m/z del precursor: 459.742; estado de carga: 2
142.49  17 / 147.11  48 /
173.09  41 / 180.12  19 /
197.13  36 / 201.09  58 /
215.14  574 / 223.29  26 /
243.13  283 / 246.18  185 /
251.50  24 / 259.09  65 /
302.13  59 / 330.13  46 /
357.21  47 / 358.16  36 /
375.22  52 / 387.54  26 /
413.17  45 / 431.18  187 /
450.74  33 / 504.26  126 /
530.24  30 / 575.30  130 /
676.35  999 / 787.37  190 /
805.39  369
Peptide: LETAEEVK (0.99)
PTMs: none
Chemical formula: C39H67N9O16
Explained intensity: 94%
Taxon: Homo sapiens
Measured neutral mass: 917.469 Da
Order not fixed by the main ion series: none
Peaks accounted for: 676.35 [y6], 215.14 [a2], 805.39 [y7], 243.13 [b2], 787.37 [y7-18], 431.18 [int(ETAE)], 246.18 [y2], 575.30 [y5], 504.26 [y4], 259.09 [int(EE)], 302.13 [int(ETA)], 201.09 [int(AE)], 375.22 [y3], 147.11 [y1], 357.21 [y3-18], 330.13 [int(AEE)], 173.09 [int(TA)], 358.16 [int(EEV)], 450.74 [precursor-18^2]

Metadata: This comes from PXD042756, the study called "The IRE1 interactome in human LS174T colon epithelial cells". Sample species: Homo sapiens. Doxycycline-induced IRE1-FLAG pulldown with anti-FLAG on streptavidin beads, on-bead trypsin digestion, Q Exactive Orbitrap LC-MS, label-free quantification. Proteins were digested with trypsin. Instrument for these spectra: Q Exactive. Processing: isotope clusters collapsed and converted to charge 1; other peaks left as measured.